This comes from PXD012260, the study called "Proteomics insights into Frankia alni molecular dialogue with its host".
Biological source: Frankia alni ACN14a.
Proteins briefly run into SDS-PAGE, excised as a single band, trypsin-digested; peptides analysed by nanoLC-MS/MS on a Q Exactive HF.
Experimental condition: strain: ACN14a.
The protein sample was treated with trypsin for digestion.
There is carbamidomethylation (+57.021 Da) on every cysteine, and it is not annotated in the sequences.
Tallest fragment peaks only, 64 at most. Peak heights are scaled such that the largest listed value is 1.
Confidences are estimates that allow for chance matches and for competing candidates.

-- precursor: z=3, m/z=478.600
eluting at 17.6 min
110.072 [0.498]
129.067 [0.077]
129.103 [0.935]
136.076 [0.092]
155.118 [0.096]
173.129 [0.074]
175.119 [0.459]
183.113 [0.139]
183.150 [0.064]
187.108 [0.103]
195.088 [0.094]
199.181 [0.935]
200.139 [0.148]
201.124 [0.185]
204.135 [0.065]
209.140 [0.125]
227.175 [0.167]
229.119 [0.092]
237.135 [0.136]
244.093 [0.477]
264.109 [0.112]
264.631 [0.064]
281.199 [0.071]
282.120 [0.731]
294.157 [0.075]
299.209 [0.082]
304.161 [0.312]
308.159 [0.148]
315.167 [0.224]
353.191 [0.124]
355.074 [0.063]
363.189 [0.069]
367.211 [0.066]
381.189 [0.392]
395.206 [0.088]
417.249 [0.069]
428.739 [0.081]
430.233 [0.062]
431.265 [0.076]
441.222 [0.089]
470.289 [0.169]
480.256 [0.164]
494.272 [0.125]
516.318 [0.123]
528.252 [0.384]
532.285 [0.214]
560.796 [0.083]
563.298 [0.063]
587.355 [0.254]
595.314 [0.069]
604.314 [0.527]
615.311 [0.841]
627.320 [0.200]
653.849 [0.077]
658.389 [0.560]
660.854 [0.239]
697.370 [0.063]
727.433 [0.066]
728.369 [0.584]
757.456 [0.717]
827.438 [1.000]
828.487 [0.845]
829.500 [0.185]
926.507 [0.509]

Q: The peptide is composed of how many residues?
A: A total of 13 residues.

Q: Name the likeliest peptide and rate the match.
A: IISGHVVTVSHER 0.99

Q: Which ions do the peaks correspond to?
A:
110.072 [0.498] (imm. H)
129.067 [0.077] (?)
129.103 [0.935] (?)
136.076 [0.092] (?)
155.118 [0.096] (?)
173.129 [0.074] (?)
175.119 [0.459] (y(1))
183.113 [0.139] (?)
183.150 [0.064] (?)
187.108 [0.103] (?)
195.088 [0.094] (?)
199.181 [0.935] (a(2))
200.139 [0.148] (?)
201.124 [0.185] (?)
204.135 [0.065] (?)
209.140 [0.125] (?)
227.175 [0.167] (b(2))
229.119 [0.092] (?)
237.135 [0.136] (?)
244.093 [0.477] (?)
264.109 [0.112] (internal-SGH-18)
264.631 [0.064] (y(4)^2)
281.199 [0.071] (?)
282.120 [0.731] (internal-SGH)
294.157 [0.075] (internal-GHV)
299.209 [0.082] (?)
304.161 [0.312] (y(2))
308.159 [0.148] (?)
315.167 [0.224] (?)
353.191 [0.124] (?)
355.074 [0.063] (?)
363.189 [0.069] (?)
367.211 [0.066] (?)
381.189 [0.392] (internal-SGHV)
395.206 [0.088] (internal-ISGH)
417.249 [0.069] (?)
428.739 [0.081] (?)
430.233 [0.062] (?)
431.265 [0.076] (?)
441.222 [0.089] (y(3))
470.289 [0.169] (?)
480.256 [0.164] (?)
494.272 [0.125] (?)
516.318 [0.123] (?)
528.252 [0.384] (y(4))
532.285 [0.214] (y(9)^2)
560.796 [0.083] (y(10)^2)
563.298 [0.063] (?)
587.355 [0.254] (?)
595.314 [0.069] (y(11)-18^2)
604.314 [0.527] (y(11)^2)
615.311 [0.841] (?)
627.320 [0.200] (y(5))
653.849 [0.077] (?)
658.389 [0.560] (?)
660.854 [0.239] (y(12)^2)
697.370 [0.063] (?)
727.433 [0.066] (?)
728.369 [0.584] (y(6))
757.456 [0.717] (?)
827.438 [1.000] (y(7))
828.487 [0.845] (?)
829.500 [0.185] (?)
926.507 [0.509] (y(8))
Probably mixed in: KAVAAVIER, charge 2, m/z 478.80; its peaks: b(2) 200.139, b(3) 299.209, y(4) 516.318, y(5) 587.355, y(6) 658.389, y(7) 757.456